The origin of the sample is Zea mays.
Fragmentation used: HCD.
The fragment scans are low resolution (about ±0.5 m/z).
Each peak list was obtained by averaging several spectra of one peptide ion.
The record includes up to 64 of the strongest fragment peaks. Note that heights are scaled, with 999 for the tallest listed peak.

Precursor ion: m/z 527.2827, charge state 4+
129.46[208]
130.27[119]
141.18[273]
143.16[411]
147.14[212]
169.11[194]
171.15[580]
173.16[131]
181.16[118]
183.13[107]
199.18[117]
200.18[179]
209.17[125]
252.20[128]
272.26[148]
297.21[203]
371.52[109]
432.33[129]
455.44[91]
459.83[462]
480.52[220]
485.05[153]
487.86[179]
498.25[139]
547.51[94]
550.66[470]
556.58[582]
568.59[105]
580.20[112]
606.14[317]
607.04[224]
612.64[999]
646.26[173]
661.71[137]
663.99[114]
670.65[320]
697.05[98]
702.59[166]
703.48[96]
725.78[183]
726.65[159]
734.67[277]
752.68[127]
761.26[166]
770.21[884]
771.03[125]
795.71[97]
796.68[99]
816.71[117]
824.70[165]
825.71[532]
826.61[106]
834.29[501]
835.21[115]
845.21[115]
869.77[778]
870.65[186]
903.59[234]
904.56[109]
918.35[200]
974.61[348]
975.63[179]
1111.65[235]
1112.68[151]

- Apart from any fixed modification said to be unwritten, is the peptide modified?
  No, none.

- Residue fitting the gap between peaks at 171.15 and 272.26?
  The step is 101.11; threonine (T) has residue mass 101.05 and matches it.

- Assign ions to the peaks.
    147.14 y1
  432.33 y3
  903.59 y7
  974.61 y8
  487.86 y8++
  1111.65 y9
  556.58 y9++
  371.52 y9+++
  606.14 y10++
  670.65 y11++
  734.67 y12++
  770.21 y13++
  834.29 y14++
  869.77 y15++
  918.35 y16++
  612.64 y16+++
  171.15 b2
  272.26 b3
  498.25 b10++
  702.59 b14++
  143.16 a2
  547.51 y9-H2O++ or y4
  646.26 y17+++ or b13++
  904.56 y7 M+1
  975.63 y8 M+1
  1112.68 y9 M+1

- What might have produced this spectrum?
  1. VATPAQAQEVHASLRDWVK (prob. 99%)

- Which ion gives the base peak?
  m/z 612.64 is identified as y16+++, representing the last 16 residues (PAQAQEVHASLRDWVK), charge 3+.

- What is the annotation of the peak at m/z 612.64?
  That peak, m/z 612.64, is y16+++: the last 16 residues (PAQAQEVHASLRDWVK), charge 3+.

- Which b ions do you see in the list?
  b2, b3, b10 and b14.